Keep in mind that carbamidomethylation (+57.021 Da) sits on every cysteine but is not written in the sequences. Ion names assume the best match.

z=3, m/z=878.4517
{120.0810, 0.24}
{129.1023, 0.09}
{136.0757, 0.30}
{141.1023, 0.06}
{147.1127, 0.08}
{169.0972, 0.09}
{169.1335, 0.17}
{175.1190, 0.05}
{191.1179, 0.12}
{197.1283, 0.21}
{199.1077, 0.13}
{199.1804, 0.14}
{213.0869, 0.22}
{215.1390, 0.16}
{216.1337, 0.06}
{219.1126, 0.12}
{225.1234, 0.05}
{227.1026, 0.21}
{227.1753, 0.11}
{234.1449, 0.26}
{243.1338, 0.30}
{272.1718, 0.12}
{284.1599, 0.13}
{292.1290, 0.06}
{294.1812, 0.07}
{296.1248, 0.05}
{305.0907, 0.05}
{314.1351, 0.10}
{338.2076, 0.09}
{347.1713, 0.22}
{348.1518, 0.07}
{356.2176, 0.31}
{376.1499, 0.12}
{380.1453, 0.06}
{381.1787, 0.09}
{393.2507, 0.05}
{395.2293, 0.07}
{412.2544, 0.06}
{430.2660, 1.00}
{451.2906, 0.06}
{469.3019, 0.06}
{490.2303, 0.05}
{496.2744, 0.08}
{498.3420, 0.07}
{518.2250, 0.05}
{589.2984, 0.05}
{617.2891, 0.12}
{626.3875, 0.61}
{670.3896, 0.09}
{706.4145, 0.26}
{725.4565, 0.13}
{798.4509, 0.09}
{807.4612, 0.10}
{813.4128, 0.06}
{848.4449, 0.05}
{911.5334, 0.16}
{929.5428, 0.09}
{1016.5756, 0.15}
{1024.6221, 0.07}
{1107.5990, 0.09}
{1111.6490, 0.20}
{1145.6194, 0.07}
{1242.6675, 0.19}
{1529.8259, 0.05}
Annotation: 147.1127: y1 +K, 234.1449: y2 +S, 430.2660: y4 +PV, 626.3875: y6 +PV, 725.4565: y7 +V, 929.5428: y9 +GF, 1016.5756: y10 +S, 1145.6194: y11 +E, 1242.6675: y12 +P, 243.1338: b2 +EL, 356.2176: b3 +L, 469.3019: b4 +I, 848.4449: b7 +YDT, 129.1023: y1-H2O, 216.1337: y2-H2O, 412.2544: y4-H2O, 911.5334: y9-H2O, 225.1234: b2-H2O, 338.2076: b3-H2O, 451.2906: b4-H2O, 215.1390: a2, 141.1023: internal PA-CO, 169.0972: internal PA, 169.1335: internal VP-CO, 197.1283: internal VP, 199.1077: internal TP, 199.1804: internal LL-CO, 213.0869: internal PD, 227.1026: internal PE, 227.1753: internal LL, 284.1599: internal PVS, 292.1290: internal SGF, 294.1812: internal PVP, 296.1248: internal DTP-H2O, 314.1351: internal DTP, 376.1499: internal PDY, 380.1453: internal YDT, 381.1787: internal PAPD, 393.2507: internal VPVP, 518.2250: internal PESGF, 617.2891: internal PESGFV, 120.0810: immonium F, 136.0757: immonium Y
Top hit: ELLIYDTPAPDYPESGFVPVPVSK
Estimated confidence: 0.99
Molecular formula: C124H185N25O38; Theoretical neutral mass: 2632.3312 Da; Share of listed intensity explained: 77%; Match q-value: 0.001; From protein: Phytanoyl-CoA dioxygenase domain-containing protein 1 (LOC118262505, A0A9R0CUN6); Taxon: Spodoptera frugiperda; Neutral mass: 2632.333 Da; Order not shown by the fragments: E1-L2, Y5-T7, P8-Y12, G16-F17, P19-V20, P21-V22

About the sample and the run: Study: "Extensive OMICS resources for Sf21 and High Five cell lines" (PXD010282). The study covers Spodoptera frugiperda and Trichoplusia ni. Sample conditions: strain: Sf21; material: cells; extract: tryptic peptides, high pH reversed-phase prefractionated; method: MaxQuant Andromeda peak list, HCD FTMS. Proteolysis was carried out with trypsin. Fragment peaks have been charge-reduced to 1+ wherever their charge could be determined.